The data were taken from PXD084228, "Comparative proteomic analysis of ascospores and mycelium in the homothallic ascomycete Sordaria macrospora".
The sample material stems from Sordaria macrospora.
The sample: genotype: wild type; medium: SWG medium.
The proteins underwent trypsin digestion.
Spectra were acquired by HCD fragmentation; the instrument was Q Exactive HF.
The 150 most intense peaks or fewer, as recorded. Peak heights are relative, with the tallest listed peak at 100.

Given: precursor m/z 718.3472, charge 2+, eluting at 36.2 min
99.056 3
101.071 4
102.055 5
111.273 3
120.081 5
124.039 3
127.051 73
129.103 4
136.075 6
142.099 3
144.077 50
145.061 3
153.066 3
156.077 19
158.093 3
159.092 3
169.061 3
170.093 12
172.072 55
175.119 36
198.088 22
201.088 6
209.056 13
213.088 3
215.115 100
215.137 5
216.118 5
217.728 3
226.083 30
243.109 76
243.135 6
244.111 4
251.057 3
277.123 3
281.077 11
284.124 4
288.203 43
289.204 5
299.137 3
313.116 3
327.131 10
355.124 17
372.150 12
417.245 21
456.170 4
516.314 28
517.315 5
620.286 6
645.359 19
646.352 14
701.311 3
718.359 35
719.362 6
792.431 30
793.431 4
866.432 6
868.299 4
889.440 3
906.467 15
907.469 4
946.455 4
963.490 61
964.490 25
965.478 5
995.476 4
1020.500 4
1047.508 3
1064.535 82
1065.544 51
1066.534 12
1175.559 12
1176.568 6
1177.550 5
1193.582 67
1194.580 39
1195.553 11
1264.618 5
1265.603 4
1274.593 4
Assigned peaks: 102.06 -> immonium E | 120.08 -> immonium F | 144.08 -> a(1)+ | 158.09 -> y(1)-NH3+ | 172.07 -> b(1)+ | 175.12 -> y(1)+ | 201.09 -> internal-AE | 215.12 -> a(2)+ | 215.14 -> internal-EI-CO | 216.12 -> a(2)+ isotope | 226.08 -> b(2)-NH3+ | 243.11 -> b(2)+ | 243.14 -> internal-EI | 244.11 -> b(2)+ isotope | 288.20 -> y(2)+ | 289.20 -> y(2)+ isotope | 355.12 -> b(3)-NH3+ | 372.15 -> b(3)+ | 417.25 -> y(3)+ | 456.17 -> b(4)-NH3+ | 516.31 -> y(4)+ | 517.32 -> y(4)+ isotope | 645.36 -> y(5)+ | 792.43 -> y(6)+ | 793.43 -> y(6)+ isotope | 889.44 -> y(7)-NH3+ | 906.47 -> y(7)+ | 907.47 -> y(7)+ isotope | 946.46 -> y(8)-NH3+ | 963.49 -> y(8)+ | 964.49 -> y(8)+ isotope | 1047.51 -> y(9)-NH3+ | 1064.54 -> y(9)+ | 1065.54 -> y(9)+ isotope | 1175.56 -> y(10)-H2O+ | 1176.57 -> y(10)-H2O+ isotope | 1193.58 -> y(10)+ | 1194.58 -> y(10)+ isotope | 1264.62 -> y(11)+
Matches:
#1 (cam)-NAETGNFEVEIR: 0.80